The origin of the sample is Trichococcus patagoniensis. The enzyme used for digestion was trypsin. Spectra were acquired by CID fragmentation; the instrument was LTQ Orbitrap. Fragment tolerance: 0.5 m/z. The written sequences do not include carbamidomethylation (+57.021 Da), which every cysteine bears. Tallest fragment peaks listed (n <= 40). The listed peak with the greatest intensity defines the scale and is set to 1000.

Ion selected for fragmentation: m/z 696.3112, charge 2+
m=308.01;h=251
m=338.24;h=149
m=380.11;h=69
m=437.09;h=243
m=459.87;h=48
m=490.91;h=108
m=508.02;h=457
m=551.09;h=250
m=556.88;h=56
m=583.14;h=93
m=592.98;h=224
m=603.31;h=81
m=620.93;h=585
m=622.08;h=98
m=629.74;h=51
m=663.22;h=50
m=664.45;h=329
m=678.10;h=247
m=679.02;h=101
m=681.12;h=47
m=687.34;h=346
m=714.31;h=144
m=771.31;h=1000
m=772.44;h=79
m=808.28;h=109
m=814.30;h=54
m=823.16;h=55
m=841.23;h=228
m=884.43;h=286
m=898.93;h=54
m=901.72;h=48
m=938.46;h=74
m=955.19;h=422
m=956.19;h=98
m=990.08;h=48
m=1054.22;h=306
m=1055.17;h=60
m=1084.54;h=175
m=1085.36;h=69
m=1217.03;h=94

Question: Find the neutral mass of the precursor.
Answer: It is 1390.608 Da, since (m/z − 1.00728) × 2 gives that value.

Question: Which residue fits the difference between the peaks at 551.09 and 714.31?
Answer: The match is tyrosine (Y): gap 163.22, residue mass 163.06.

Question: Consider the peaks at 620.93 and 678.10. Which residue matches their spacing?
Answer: The residue mass of glycine (G) is 57.02, which matches the gap of 57.17.

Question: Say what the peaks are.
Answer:
- 308.01: b_2
- 338.24: y_2
- 437.09: y_3 or b_3
- 508.02: b_4
- 551.09: y_4
- 620.93: b_5
- 622.08: b_5 iso1
- 678.10: b_6
- 679.02: b_6 iso1
- 687.34: precursor-H2O²⁺
- 714.31: y_5
- 771.31: y_6
- 772.44: y_6 iso1
- 823.16: b_7-H2O
- 841.23: b_7
- 884.43: y_7
- 938.46: y_8-NH3
- 955.19: b_8 or y_8
- 1054.22: b_9
- 1055.17: b_9 iso1
- 1084.54: y_9
- 1085.36: y_9 iso1

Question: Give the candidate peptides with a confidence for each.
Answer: M[Oxidation]CEALGYNVYR
Conf.: 0.99

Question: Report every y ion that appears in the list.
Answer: y2, y4, y5, y6, y7 and y9.

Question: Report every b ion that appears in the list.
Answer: b2, b4, b5, b6, b7 and b9.

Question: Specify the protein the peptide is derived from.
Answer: Pseudouridine synthase (C8U37_11830, A0A2T5IEI8), residues 184 to 194.